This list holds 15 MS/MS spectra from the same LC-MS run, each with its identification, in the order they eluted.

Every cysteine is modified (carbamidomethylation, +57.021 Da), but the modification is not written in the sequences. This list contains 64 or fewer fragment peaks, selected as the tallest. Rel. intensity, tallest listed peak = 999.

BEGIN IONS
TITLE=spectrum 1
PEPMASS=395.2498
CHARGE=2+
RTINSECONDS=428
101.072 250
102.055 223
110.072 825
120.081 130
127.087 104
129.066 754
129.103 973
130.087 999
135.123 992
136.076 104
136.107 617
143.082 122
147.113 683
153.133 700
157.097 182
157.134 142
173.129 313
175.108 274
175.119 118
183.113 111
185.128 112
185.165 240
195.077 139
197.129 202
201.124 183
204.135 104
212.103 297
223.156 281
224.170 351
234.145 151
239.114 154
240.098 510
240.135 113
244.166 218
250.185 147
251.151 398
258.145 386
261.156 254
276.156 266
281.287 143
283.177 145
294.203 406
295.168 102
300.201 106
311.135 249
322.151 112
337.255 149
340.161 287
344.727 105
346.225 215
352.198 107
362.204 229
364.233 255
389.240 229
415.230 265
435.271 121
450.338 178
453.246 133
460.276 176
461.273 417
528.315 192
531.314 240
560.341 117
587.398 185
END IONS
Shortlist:
  TTHLIAK(+6) (prob. 0.98)
Explained peaks:
| m/z | ion |
|---|---|
| 110.072 | immonium H |
| 135.123 | y1-H2O |
| 136.107 | y1-NH3 |
| 153.133 | y1 |
| 175.108 | a2 |
| 224.170 | y2 |
| 294.203 | y5^2 |
| 322.151 | b3-H2O |
| 337.255 | y3 |
| 340.161 | b3 |
| 344.727 | y6^2 |
| 352.198 | internal THL |
| 364.233 | internal HLI |
| 435.271 | internal HLIA |
| 450.338 | y4 |
| 453.246 | b4 |
| 587.398 | y5 |

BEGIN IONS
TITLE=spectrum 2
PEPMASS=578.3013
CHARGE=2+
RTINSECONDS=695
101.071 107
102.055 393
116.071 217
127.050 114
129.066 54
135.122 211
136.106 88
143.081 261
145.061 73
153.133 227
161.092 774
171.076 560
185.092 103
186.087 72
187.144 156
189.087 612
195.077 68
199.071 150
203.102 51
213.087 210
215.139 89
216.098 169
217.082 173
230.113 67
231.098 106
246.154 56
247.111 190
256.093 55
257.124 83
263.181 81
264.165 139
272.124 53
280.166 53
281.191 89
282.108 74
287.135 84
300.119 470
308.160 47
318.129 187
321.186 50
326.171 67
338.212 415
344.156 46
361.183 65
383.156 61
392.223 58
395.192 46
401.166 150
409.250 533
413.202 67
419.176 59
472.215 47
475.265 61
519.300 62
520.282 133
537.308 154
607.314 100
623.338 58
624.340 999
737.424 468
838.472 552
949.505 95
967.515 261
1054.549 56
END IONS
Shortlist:
  TSETLSQAGQK(+6) (prob. 0.99)
Explained peaks:
| m/z | ion |
|---|---|
| 101.071 | immonium Q |
| 102.055 | immonium E |
| 129.066 | internal AG |
| 135.122 | y1-H2O |
| 136.106 | y1-NH3 |
| 153.133 | y1 |
| 161.092 | a2 |
| 171.076 | b2-H2O |
| 186.087 | internal GQ |
| 187.144 | internal TL-CO |
| 189.087 | b2 |
| 199.071 | internal SE-H2O |
| 203.102 | internal ET-CO |
| 213.087 | internal ET-H2O |
| 215.139 | internal TL |
| 216.098 | internal SQ |
| 217.082 | internal SE |
| 231.098 | internal ET |
| 257.124 | internal QAG |
| 263.181 | y2-H2O |
| 264.165 | y2-NH3 |
| 281.191 | y2 |
| 287.135 | internal SQA |
| 300.119 | b3-H2O |
| 318.129 | b3 |
| 321.186 | y3-NH3 |
| 338.212 | y3 |
| 344.156 | internal SQAG |
| 392.223 | y4-NH3 |
| 401.166 | b4-H2O |
| 409.250 | y4 |
| 419.176 | b4 |
| 520.282 | y5-NH3 |
| 537.308 | y5 |
| 607.314 | y6-NH3 |
| 624.340 | y6 |
| 737.424 | y7 |
| 838.472 | y8 |
| 949.505 | y9-H2O |
| 967.515 | y9 |
| 1054.549 | y10 |

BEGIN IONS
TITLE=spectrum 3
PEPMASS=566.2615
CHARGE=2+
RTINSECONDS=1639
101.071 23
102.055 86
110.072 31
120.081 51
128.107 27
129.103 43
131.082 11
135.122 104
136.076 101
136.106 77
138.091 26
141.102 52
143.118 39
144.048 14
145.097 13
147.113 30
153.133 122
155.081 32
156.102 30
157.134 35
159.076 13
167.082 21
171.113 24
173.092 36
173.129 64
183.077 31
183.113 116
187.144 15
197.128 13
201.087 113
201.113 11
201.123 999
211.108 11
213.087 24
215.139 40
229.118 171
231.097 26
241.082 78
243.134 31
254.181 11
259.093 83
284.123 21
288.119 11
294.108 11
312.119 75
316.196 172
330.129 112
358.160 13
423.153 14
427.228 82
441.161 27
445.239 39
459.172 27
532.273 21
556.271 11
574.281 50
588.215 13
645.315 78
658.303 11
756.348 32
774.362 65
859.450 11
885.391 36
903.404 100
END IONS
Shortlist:
  DLEEAEEYK(+6) (prob. 0.99)
Explained peaks:
| m/z | ion |
|---|---|
| 102.055 | immonium E |
| 135.122 | y1-H2O |
| 136.076 | immonium Y |
| 136.106 | y1-NH3 |
| 153.133 | y1 |
| 173.092 | internal EA-CO |
| 183.077 | internal EA-H2O |
| 201.087 | internal EA |
| 201.123 | a2 |
| 211.108 | b2-H2O |
| 215.139 | internal LE-CO |
| 229.118 | b2 |
| 231.097 | internal EE-CO |
| 241.082 | internal EE-H2O |
| 243.134 | internal LE |
| 259.093 | internal EE |
| 312.119 | internal EEA-H2O |
| 316.196 | y2 |
| 330.129 | internal EEA |
| 358.160 | b3 |
| 427.228 | y3-H2O |
| 445.239 | y3 |
| 459.172 | internal EEAE |
| 556.271 | y4-H2O |
| 574.281 | y4 |
| 645.315 | y5 |
| 756.348 | y6-H2O |
| 774.362 | y6 |
| 885.391 | y7-H2O |
| 903.404 | y7 |

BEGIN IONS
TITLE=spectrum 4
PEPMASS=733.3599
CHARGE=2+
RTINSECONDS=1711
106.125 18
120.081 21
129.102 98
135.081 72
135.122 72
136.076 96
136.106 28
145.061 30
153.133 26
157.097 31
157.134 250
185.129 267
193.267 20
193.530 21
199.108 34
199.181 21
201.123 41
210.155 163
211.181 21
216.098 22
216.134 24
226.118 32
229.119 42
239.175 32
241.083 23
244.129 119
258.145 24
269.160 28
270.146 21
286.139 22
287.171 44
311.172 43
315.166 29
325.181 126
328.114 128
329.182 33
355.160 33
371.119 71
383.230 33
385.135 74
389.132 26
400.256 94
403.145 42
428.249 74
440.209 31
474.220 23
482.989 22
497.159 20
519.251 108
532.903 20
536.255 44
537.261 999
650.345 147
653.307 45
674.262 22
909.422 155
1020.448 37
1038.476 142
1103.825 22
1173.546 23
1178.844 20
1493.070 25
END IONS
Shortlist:
  LASGVEGSDIPDDGK(+6) (prob. 0.99)
Explained peaks:
| m/z | ion |
|---|---|
| 129.102 | internal GV-CO |
| 135.122 | y1-H2O |
| 136.106 | y1-NH3 |
| 145.061 | internal SG |
| 153.133 | y1 |
| 157.097 | internal GV |
| 157.134 | a2 |
| 185.129 | b2 |
| 201.123 | internal VE-CO |
| 210.155 | y2 |
| 216.098 | internal ASG |
| 226.118 | internal SGV-H2O |
| 229.119 | internal VE |
| 244.129 | internal SGV |
| 286.139 | internal GVE |
| 311.172 | b4-H2O |
| 315.166 | internal ASGV |
| 325.181 | y3 |
| 328.114 | internal PDD |
| 329.182 | b4 |
| 385.135 | internal PDDG |
| 389.132 | internal EGSD |
| 400.256 | a5 |
| 428.249 | b5 |
| 440.209 | y4 |
| 519.251 | y5-H2O |
| 537.261 | y5 |
| 650.345 | y6 |
| 909.422 | y9 |
| 1020.448 | y10-H2O |
| 1038.476 | y10 |

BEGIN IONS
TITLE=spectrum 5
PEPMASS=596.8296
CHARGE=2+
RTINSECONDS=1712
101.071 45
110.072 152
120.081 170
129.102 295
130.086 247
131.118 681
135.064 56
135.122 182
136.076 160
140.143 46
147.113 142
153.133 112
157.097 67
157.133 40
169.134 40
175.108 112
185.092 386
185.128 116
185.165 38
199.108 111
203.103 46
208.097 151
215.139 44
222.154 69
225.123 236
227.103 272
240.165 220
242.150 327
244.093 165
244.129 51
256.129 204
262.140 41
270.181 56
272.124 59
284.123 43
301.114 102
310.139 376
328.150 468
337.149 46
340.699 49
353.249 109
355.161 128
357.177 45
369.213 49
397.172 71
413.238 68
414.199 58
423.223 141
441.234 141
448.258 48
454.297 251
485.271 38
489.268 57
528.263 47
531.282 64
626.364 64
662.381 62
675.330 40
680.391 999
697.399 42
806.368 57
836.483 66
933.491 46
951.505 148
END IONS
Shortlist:
  LQDGVPETISK(+6) (prob. 0.99)
Explained peaks:
| m/z | ion |
|---|---|
| 101.071 | immonium Q |
| 135.122 | y1-H2O |
| 153.133 | y1 |
| 222.154 | y2-H2O |
| 225.123 | b2-NH3 |
| 240.165 | y2 |
| 242.150 | b2 |
| 272.124 | internal DGV |
| 301.114 | internal QDG |
| 310.139 | internal PET-H2O |
| 328.150 | internal PET |
| 340.699 | y6^2 |
| 353.249 | y3 |
| 357.177 | b3 |
| 397.172 | b4-NH3 |
| 414.199 | b4 |
| 441.234 | internal PETI |
| 454.297 | y4 |
| 528.263 | internal PETIS |
| 531.282 | y10-H2O^2 |
| 662.381 | y6-H2O |
| 680.391 | y6 |
| 836.483 | y8 |
| 933.491 | y9-H2O |
| 951.505 | y9 |

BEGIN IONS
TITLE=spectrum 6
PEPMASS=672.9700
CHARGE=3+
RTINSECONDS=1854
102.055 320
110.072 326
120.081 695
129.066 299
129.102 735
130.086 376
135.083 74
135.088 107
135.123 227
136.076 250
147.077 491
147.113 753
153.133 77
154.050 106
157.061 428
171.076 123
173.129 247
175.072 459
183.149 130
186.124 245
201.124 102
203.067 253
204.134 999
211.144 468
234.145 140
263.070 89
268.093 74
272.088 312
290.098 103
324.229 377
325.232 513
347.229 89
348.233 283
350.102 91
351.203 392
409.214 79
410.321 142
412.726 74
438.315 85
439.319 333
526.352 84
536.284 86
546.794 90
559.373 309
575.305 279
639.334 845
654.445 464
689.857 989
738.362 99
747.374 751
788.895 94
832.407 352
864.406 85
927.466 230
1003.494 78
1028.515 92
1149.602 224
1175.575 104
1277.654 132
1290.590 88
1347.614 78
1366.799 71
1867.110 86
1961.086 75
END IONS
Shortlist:
  SSDSM(ox)DTGAGSIREAGGAFGK (prob. 0.99)
Explained peaks:
| m/z | ion |
|---|---|
| 102.055 | immonium E |
| 120.081 | immonium F |
| 129.066 | internal GA |
| 129.102 | y1-H2O |
| 130.086 | y1-NH3 |
| 147.077 | a2 |
| 147.113 | y1 |
| 157.061 | b2-H2O |
| 173.129 | internal SI-CO |
| 175.072 | b2 |
| 186.124 | y2-H2O |
| 201.124 | internal SI |
| 203.067 | internal SD |
| 204.134 | y2 |
| 263.070 | internal M(ox)D |
| 272.088 | b3-H2O |
| 290.098 | b3 |
| 350.102 | internal DSM(ox) |
| 351.203 | y3 |
| 536.284 | y6 |
| 546.794 | y11^2 |
| 575.305 | y12^2 |
| 639.334 | y14^2 |
| 689.857 | y15^2 |
| 738.362 | y16-H2O^2 |
| 747.374 | y16^2 |
| 832.407 | y18-CH4SO^2 |
| 864.406 | y18^2 |
| 1149.602 | y12 |
| 1277.654 | y14 |

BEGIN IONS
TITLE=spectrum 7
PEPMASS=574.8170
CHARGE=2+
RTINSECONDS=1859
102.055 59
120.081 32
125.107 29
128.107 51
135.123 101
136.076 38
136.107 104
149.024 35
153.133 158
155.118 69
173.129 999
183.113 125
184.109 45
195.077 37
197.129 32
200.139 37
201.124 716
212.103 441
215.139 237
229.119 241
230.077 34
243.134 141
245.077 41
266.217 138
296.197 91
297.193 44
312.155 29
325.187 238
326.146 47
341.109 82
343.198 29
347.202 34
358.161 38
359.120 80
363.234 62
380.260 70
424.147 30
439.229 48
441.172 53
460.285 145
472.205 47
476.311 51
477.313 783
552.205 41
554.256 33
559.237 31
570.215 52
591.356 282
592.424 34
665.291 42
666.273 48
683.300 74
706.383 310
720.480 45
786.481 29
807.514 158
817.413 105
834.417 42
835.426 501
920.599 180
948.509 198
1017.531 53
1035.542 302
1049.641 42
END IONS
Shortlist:
  ISIEDNPNIK(+6) (prob. 0.99)
Explained peaks:
| m/z | ion |
|---|---|
| 102.055 | immonium E |
| 135.123 | y1-H2O |
| 136.107 | y1-NH3 |
| 153.133 | y1 |
| 173.129 | a2 |
| 183.113 | b2-H2O |
| 184.109 | internal NP-CO |
| 201.124 | b2 |
| 212.103 | internal NP |
| 215.139 | internal IE-CO |
| 230.077 | internal DN |
| 243.134 | internal IE |
| 245.077 | internal ED |
| 266.217 | y2 |
| 296.197 | b3-H2O |
| 325.187 | internal PNI |
| 326.146 | internal NPN |
| 341.109 | internal EDN-H2O |
| 358.161 | internal IED |
| 359.120 | internal EDN |
| 363.234 | y3-NH3 |
| 380.260 | y3 |
| 439.229 | internal NPNI |
| 441.172 | internal DNPN |
| 460.285 | y4-NH3 |
| 472.205 | internal IEDN |
| 477.313 | y4 |
| 591.356 | y5 |
| 706.383 | y6 |
| 817.413 | y7-H2O |
| 835.426 | y7 |
| 948.509 | y8 |
| 1017.531 | y9-H2O |
| 1035.542 | y9 |

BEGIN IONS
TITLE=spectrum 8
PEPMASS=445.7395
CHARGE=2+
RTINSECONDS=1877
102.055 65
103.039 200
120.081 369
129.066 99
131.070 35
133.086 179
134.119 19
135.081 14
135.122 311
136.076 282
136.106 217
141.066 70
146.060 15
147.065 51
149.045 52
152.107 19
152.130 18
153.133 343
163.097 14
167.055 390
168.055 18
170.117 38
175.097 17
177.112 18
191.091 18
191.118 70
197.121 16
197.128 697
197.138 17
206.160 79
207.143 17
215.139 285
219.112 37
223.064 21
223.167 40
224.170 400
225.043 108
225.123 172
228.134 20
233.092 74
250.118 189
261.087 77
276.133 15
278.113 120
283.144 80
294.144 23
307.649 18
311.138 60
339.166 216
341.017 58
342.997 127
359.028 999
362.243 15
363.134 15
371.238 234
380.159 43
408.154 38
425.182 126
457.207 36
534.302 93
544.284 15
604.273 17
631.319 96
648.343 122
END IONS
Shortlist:
  ELNYFAK(+6) (prob. 0.99)
Explained peaks:
| m/z | ion |
|---|---|
| 102.055 | a1 |
| 120.081 | immonium F |
| 135.122 | y1-H2O |
| 136.076 | immonium Y |
| 136.106 | y1-NH3 |
| 153.133 | y1 |
| 206.160 | y2-H2O |
| 207.143 | y2-NH3 |
| 215.139 | a2 |
| 224.170 | y2 |
| 225.123 | b2-H2O |
| 339.166 | b3-H2O |
| 371.238 | y3 |
| 425.182 | internal NYF |
| 534.302 | y4 |
| 631.319 | y5-NH3 |
| 648.343 | y5 |

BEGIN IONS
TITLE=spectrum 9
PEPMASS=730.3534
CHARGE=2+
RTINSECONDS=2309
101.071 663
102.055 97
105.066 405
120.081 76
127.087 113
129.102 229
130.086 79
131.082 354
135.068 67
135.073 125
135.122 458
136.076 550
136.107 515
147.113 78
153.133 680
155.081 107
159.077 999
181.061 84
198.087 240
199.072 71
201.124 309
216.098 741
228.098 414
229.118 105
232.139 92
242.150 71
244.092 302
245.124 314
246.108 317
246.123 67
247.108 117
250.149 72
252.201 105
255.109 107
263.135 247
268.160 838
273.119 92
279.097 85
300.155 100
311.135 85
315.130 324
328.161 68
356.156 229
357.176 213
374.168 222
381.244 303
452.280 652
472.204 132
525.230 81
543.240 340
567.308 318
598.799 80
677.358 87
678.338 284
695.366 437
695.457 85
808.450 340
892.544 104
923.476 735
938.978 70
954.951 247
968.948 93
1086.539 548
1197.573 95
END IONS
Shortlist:
  TGSQYDIQDAIDK(+6) (prob. 0.99)
Explained peaks:
| m/z | ion |
|---|---|
| 101.071 | immonium Q |
| 131.082 | a2 |
| 135.122 | y1-H2O |
| 136.076 | immonium Y |
| 136.107 | y1-NH3 |
| 153.133 | y1 |
| 159.077 | b2 |
| 198.087 | internal SQ-H2O |
| 201.124 | internal DI-CO |
| 216.098 | internal SQ |
| 228.098 | b3-H2O |
| 229.118 | internal DI |
| 242.150 | internal IQ |
| 244.092 | internal QD |
| 246.108 | b3 |
| 250.149 | y2-H2O |
| 255.109 | internal GSQ-H2O |
| 268.160 | y2 |
| 273.119 | internal GSQ |
| 279.097 | internal YD |
| 300.155 | internal DAI |
| 315.130 | internal QDA |
| 356.156 | b4-H2O |
| 357.176 | internal DIQ |
| 374.168 | b4 |
| 381.244 | y3 |
| 452.280 | y4 |
| 472.204 | internal DIQD |
| 567.308 | y5 |
| 598.799 | y10-H2O^2 |
| 677.358 | y6-H2O |
| 678.338 | y6-NH3 |
| 695.366 | y6 |
| 808.450 | y7 |
| 923.476 | y8 |
| 1086.539 | y9 |
| 1197.573 | y10-NH3 |

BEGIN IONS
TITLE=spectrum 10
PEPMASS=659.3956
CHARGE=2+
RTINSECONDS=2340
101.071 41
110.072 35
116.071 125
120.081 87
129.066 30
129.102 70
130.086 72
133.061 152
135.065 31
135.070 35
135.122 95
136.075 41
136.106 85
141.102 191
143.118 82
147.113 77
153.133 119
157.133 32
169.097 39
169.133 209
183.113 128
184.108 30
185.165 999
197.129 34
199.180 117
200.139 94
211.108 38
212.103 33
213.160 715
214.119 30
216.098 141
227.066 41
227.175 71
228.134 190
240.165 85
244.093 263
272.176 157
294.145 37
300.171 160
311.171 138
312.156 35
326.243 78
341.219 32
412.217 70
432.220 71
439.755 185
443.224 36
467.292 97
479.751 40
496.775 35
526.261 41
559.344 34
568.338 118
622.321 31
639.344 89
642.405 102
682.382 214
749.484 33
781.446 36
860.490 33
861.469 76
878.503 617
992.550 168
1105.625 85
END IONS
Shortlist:
  VILNPVNTNLSK(+6) (prob. 0.99)
Explained peaks:
| m/z | ion |
|---|---|
| 135.122 | y1-H2O |
| 136.106 | y1-NH3 |
| 153.133 | y1 |
| 169.133 | internal PV-CO |
| 184.108 | internal NP-CO |
| 185.165 | a2 |
| 197.129 | internal PV |
| 199.180 | internal IL-CO |
| 200.139 | internal LN-CO |
| 212.103 | internal NP |
| 213.160 | b2 |
| 214.119 | internal VN |
| 216.098 | internal NT |
| 227.175 | internal IL |
| 228.134 | internal LN |
| 240.165 | y2 |
| 311.171 | internal NPV |
| 326.243 | b3 |
| 341.219 | internal ILN |
| 412.217 | internal PVNT |
| 439.755 | y8^2 |
| 443.224 | internal NTNL |
| 467.292 | y4 |
| 496.775 | y9^2 |
| 526.261 | internal PVNTN |
| 568.338 | y5 |
| 639.344 | internal PVNTNL |
| 682.382 | y6 |
| 781.446 | y7 |
| 860.490 | y8-H2O |
| 861.469 | y8-NH3 |
| 878.503 | y8 |
| 992.550 | y9 |
| 1105.625 | y10 |

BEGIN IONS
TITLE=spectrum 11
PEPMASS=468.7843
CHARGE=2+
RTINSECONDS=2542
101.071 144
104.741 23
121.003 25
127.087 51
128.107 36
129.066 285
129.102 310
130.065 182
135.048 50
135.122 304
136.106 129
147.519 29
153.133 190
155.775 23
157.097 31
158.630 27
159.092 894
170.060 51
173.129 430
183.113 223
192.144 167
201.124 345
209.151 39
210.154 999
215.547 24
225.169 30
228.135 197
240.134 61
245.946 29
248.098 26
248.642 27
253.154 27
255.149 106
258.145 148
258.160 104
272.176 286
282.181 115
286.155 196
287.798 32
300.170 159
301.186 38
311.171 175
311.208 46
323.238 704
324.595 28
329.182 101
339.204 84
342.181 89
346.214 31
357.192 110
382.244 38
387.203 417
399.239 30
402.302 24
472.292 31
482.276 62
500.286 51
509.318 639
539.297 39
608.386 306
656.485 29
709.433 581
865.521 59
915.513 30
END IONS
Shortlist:
  AGVTVWLGK(+6) (prob. 0.99)
Explained peaks:
| m/z | ion |
|---|---|
| 101.071 | a2 |
| 129.066 | b2 |
| 129.102 | internal GV-CO |
| 135.122 | y1-H2O |
| 136.106 | y1-NH3 |
| 153.133 | y1 |
| 157.097 | internal GV |
| 159.092 | immonium W |
| 173.129 | internal VT-CO |
| 183.113 | internal VT-H2O |
| 192.144 | y2-H2O |
| 201.124 | internal VT |
| 210.154 | y2 |
| 228.135 | b3 |
| 240.134 | internal GVT-H2O |
| 258.145 | internal GVT |
| 258.160 | internal VW-CO |
| 272.176 | internal WL-CO |
| 286.155 | internal VW |
| 300.170 | internal WL |
| 301.186 | a4 |
| 311.171 | b4-H2O |
| 323.238 | y3 |
| 329.182 | b4 |
| 346.214 | y6-H2O^2 |
| 357.192 | internal WLG |
| 387.203 | internal TVW |
| 399.239 | internal VWL |
| 500.286 | internal TVWL |
| 509.318 | y4 |
| 608.386 | y5 |
| 709.433 | y6 |
| 865.521 | y8 |

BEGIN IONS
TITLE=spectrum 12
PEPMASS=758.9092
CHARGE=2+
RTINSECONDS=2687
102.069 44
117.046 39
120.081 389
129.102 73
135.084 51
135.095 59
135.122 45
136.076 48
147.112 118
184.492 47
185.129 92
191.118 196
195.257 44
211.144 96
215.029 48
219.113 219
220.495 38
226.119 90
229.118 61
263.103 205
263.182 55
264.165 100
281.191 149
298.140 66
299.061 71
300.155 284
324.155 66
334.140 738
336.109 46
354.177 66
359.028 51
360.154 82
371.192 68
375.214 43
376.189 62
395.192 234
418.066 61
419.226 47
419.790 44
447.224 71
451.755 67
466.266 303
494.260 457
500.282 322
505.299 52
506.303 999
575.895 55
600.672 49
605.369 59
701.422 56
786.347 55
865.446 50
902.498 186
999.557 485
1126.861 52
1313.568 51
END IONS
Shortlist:
  AFDLAPPEAVPQQK(+6) (prob. 0.99)
Explained peaks:
| m/z | ion |
|---|---|
| 120.081 | immonium F |
| 135.122 | y1-H2O |
| 185.129 | internal LA |
| 191.118 | a2 |
| 219.113 | b2 |
| 226.119 | internal PQ |
| 229.118 | internal DL |
| 263.103 | internal FD |
| 263.182 | y2-H2O |
| 264.165 | y2-NH3 |
| 281.191 | y2 |
| 298.140 | internal PEA |
| 300.155 | internal DLA |
| 324.155 | internal PPE |
| 334.140 | b3 |
| 354.177 | internal PQQ |
| 376.189 | internal FDL |
| 395.192 | internal APPE |
| 419.226 | a4 |
| 447.224 | b4 |
| 451.755 | y8^2 |
| 494.260 | internal PPEAV |
| 500.282 | y9^2 |
| 506.303 | y4 |
| 605.369 | y5 |
| 902.498 | y8 |
| 999.557 | y9 |

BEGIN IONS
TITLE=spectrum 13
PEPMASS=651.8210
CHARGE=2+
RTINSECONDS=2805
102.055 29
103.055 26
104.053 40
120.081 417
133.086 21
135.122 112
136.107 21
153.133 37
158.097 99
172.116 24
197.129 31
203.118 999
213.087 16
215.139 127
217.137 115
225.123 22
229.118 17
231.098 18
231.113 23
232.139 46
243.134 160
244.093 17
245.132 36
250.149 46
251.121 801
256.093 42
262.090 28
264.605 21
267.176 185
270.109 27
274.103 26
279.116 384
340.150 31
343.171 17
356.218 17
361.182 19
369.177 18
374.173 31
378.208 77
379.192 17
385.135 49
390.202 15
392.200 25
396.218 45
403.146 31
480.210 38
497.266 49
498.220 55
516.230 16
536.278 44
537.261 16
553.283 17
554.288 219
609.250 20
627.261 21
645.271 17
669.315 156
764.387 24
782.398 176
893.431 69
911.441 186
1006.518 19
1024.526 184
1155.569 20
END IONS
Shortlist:
  FMIELDGTENK(+6) (prob. 0.99)
Explained peaks:
| m/z | ion |
|---|---|
| 102.055 | immonium E |
| 104.053 | immonium M |
| 120.081 | immonium F |
| 135.122 | y1-H2O |
| 136.107 | y1-NH3 |
| 153.133 | y1 |
| 213.087 | internal TE-H2O |
| 215.139 | internal IE-CO |
| 217.137 | internal MI-CO |
| 225.123 | internal IE-H2O |
| 229.118 | internal LD |
| 231.098 | internal TE |
| 243.134 | internal IE |
| 244.093 | internal EN |
| 245.132 | internal MI |
| 250.149 | y2-NH3 |
| 251.121 | a2 |
| 256.093 | internal DGT-H2O |
| 267.176 | y2 |
| 274.103 | internal DGT |
| 279.116 | b2 |
| 356.218 | internal IEL |
| 374.173 | internal MIE |
| 378.208 | y3-H2O |
| 379.192 | y3-NH3 |
| 392.200 | b3 |
| 396.218 | y3 |
| 403.146 | internal DGTE |
| 497.266 | y4 |
| 536.278 | y5-H2O |
| 537.261 | y5-NH3 |
| 554.288 | y5 |
| 669.315 | y6 |
| 764.387 | y7-H2O |
| 782.398 | y7 |
| 893.431 | y8-H2O |
| 911.441 | y8 |
| 1006.518 | y9-H2O |
| 1024.526 | y9 |
| 1155.569 | y10 |

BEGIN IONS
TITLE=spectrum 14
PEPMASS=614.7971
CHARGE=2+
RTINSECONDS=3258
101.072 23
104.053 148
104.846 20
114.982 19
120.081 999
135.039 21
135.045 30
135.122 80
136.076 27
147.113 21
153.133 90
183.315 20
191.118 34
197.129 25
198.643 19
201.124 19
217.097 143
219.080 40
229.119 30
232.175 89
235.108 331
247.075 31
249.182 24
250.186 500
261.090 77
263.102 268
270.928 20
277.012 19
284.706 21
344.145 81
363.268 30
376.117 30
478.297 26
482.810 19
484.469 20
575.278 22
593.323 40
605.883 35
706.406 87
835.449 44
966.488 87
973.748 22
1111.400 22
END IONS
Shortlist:
  FDMELDDLPK(+6) (prob. 0.99)
Explained peaks:
| m/z | ion |
|---|---|
| 104.053 | immonium M |
| 120.081 | immonium F |
| 135.122 | y1-H2O |
| 153.133 | y1 |
| 201.124 | internal LD-CO |
| 219.080 | internal DM-CO |
| 229.119 | internal LD |
| 232.175 | y2-H2O |
| 235.108 | a2 |
| 247.075 | internal DM |
| 250.186 | y2 |
| 261.090 | internal ME |
| 263.102 | b2 |
| 344.145 | internal LDD |
| 363.268 | y3 |
| 376.117 | internal DME |
| 478.297 | y4 |
| 593.323 | y5 |
| 706.406 | y6 |
| 835.449 | y7 |
| 966.488 | y8 |

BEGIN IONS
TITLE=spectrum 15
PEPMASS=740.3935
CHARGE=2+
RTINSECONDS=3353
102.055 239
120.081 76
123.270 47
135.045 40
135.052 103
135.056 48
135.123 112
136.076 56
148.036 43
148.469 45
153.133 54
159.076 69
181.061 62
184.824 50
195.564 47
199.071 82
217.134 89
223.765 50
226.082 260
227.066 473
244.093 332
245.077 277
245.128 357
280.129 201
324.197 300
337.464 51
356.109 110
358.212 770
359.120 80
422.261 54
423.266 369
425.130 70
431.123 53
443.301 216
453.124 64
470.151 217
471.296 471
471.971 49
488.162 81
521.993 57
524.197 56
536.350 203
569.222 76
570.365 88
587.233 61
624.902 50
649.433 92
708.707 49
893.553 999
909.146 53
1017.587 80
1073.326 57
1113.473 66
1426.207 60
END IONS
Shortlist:
  EDENVPFLLVGNK(+6) (prob. 0.99)
Explained peaks:
| m/z | ion |
|---|---|
| 102.055 | a1 |
| 120.081 | immonium F |
| 135.123 | y1-H2O |
| 153.133 | y1 |
| 217.134 | internal PF-CO |
| 226.082 | internal EN-H2O |
| 227.066 | b2-H2O |
| 244.093 | internal EN |
| 245.077 | b2 |
| 245.128 | internal PF |
| 324.197 | y3 |
| 356.109 | b3-H2O |
| 358.212 | internal PFL |
| 359.120 | internal DEN |
| 423.266 | y4 |
| 470.151 | b4-H2O |
| 471.296 | internal PFLL |
| 488.162 | b4 |
| 536.350 | y5 |
| 569.222 | b5-H2O |
| 570.365 | internal PFLLV |
| 587.233 | b5 |
| 649.433 | y6 |
| 893.553 | y8 |

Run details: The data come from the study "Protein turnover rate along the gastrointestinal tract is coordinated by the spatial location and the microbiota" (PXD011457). Sampled organism(s): Mus musculus. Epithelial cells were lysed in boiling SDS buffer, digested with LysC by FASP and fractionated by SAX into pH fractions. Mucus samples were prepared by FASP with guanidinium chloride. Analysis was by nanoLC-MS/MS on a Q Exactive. Experimental condition: treatment: germ-free. MS/MS fragmentation: HCD.